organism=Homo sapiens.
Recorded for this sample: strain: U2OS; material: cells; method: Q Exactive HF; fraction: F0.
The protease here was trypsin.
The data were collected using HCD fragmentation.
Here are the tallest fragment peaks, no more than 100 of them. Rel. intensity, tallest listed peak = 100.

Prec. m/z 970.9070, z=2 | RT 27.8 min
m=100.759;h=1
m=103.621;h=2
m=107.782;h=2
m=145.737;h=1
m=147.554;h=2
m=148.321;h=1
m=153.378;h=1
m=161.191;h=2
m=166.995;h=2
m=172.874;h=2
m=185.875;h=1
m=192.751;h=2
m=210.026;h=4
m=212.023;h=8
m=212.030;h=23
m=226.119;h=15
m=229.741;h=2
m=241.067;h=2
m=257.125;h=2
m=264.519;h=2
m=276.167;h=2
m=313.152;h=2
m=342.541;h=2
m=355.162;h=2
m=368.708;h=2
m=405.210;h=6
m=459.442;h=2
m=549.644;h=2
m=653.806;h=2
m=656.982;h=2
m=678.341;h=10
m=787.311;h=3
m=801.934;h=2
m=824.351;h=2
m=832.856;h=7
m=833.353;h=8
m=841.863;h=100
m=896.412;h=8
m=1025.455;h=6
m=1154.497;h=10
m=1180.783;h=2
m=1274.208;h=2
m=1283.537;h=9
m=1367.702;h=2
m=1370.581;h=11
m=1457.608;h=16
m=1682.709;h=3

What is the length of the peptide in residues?
A total of 17 residues.

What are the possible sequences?
EEPQSSEEESMSSVETR [0.99]

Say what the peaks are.
226.119: int(PQ), 276.167: y2, 313.152: int(PQS), 355.162: int(EPQ), 405.210: y3, 678.341: y6, 787.311: b7, 832.856: y15-H2O++, 833.353: y15-NH3++, 841.863: y15++, 896.412: y8, 1025.455: y9, 1154.497: y10, 1283.537: y11, 1370.581: y12, 1457.608: y13, 1682.709: y15

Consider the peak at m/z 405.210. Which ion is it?
m/z 405.210: y3, the last 3 residues (ETR), charge 1+.